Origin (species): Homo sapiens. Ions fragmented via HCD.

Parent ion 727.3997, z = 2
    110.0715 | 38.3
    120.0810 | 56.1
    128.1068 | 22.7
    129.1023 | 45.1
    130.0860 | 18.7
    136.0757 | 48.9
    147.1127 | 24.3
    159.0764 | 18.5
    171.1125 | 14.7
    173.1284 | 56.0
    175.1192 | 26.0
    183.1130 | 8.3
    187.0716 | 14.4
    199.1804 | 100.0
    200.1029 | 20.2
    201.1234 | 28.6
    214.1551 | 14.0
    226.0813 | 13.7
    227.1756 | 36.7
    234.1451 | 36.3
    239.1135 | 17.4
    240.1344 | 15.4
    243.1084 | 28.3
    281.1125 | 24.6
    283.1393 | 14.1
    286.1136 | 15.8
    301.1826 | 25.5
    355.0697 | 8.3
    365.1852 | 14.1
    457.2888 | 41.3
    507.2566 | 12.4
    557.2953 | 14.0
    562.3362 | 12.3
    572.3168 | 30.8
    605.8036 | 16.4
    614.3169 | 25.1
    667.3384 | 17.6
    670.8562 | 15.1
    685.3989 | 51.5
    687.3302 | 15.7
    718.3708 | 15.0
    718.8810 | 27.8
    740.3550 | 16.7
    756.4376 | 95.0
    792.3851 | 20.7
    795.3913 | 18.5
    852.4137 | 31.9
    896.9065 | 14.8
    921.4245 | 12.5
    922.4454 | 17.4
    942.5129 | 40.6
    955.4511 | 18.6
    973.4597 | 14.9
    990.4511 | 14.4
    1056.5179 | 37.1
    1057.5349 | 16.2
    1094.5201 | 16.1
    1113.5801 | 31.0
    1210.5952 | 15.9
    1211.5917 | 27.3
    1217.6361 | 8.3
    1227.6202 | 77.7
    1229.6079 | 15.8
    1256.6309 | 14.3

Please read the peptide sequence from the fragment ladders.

Precursor record: m/z 727.3997 | charge 2+ | neutral mass 1452.785 Da.

y ladder, read from the C-terminal end, beginning with water plus a proton (19.018):
y1 147.1127: +128.0949 = K
y3 301.1826: +154.0699 = tentatively G + P, order unknown
y4 457.2888: +156.1062 = R
y5 572.3168: +115.0280 = D
y6 685.3989: +113.0821 = L/I
y7 756.4376: +71.0387 = A
y8 942.5129: +186.0753 = W
y10 1113.5801: +171.0672 = tentatively G + N, order unknown
y11 1227.6202: +114.0401 = N
Intact peptide (MH+) less the final y ion: 226.17 = possibly L/I + L/I

So far the sequence reads (226.17 Da)N(171.0672 Da)WALDR(154.0699 Da)K, with masses in place of the unread parts. L stands for leucine or isoleucine, which have the same mass.

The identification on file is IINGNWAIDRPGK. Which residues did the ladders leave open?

II accounts for the 226.17 gap (calc. 226.168).
GN accounts for the 171.0672 gap (calc. 171.064).
PG accounts for the 154.0699 gap (calc. 154.074).
Total: 1452.784 Da calculated, 1452.785 Da from the precursor.

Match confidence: confident
Marked peaks: y1-18 (129.1023); y1-17 (130.0860); y1 (147.1127); a2 (199.1804); b2 (227.1756); NGN internal (286.1136); y3 (301.1826); y4 (457.2888); y10(2+) (557.2953); y5 (572.3168); y11-17(2+) (605.8036); y11(2+) (614.3169); y12(2+) (670.8562); y6 (685.3989); parent-17(2+) (718.8810); y7 (756.4376); y8 (942.5129); y10 (1113.5801); y11-17 (1210.5952); y11 (1227.6202)